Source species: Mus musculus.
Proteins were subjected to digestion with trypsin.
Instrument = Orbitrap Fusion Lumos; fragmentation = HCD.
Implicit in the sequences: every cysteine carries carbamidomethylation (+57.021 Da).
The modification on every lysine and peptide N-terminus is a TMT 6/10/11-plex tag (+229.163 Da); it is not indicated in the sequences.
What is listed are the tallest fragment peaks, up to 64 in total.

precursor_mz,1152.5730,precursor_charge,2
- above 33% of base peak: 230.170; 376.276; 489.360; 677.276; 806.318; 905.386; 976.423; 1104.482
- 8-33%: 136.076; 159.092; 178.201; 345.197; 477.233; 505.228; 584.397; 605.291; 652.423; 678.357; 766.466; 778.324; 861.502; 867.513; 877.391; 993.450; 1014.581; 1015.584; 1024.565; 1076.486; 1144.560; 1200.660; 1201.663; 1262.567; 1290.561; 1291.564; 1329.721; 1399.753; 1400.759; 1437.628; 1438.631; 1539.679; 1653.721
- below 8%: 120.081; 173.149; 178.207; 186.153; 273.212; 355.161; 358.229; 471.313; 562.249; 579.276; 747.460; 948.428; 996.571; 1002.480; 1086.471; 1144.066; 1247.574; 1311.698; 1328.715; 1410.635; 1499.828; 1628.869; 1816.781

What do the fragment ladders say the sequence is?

Neutral mass 2303.131 Da (precursor m/z 1152.5730, 2+).

y ladder from the C-terminus, baseline water + proton = 19.018:
y1 376.276: +357.258 = K(+229.16)
y2 489.360: +113.084 = L/I
y3 652.423: +163.063 = Y
y4 766.466: +114.043 = N
y5 867.513: +101.047 = T
y6 1014.581: +147.068 = F
y7 1200.660: +186.079 = W
y8 1328.715: +128.055 = Q
y9 1399.753: +71.038 = A
Beyond the last y ion, up to the whole peptide (MH+): 904.39 = a gap, not read here

From a start of one proton (1.007), the b ions read from the N-terminal end:
b1 345.197: +344.190 = D with the terminal +229.16
b2 505.228: +160.031 = C(+57.02)
b3 562.249: +57.021 = G
b4 677.276: +115.027 = D
b5 806.318: +129.042 = E
b6 905.386: +99.068 = V
b7 976.423: +71.037 = A
b8 1104.482: +128.059 = Q
b9 1290.561: +186.079 = W
b10 1437.628: +147.067 = F

We match the spectrum to DCGDEVAQWFTNYLK, calculated mass 2303.130 Da. These steps cannot tell L from I.

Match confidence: 99%
Identified fragments:
- 120.081: Imm-F
- 136.076: Imm-Y
- 159.092: Imm-W
- 230.170: cleaved tag
- 345.197: b1
- 376.276: y1
- 477.233: a2
- 489.360: y2
- 505.228: b2
- 562.249: b3
- 652.423: y3
- 677.276: b4
- 766.466: y4
- 778.324: a5
- 806.318: b5
- 867.513: y5
- 877.391: a6
- 905.386: b6
- 948.428: a7
- 976.423: b7
- 996.571: y6-18
- 1014.581: y6
- 1015.584: y6+i
- 1076.486: a8
- 1086.471: b8-18
- 1104.482: b8
- 1144.066: p-17(2+)
- 1200.660: y7
- 1201.663: y7+i
- 1262.567: a9
- 1290.561: b9
- 1291.564: b9+i
- 1311.698: y8-17
- 1328.715: y8
- 1399.753: y9
- 1437.628: b10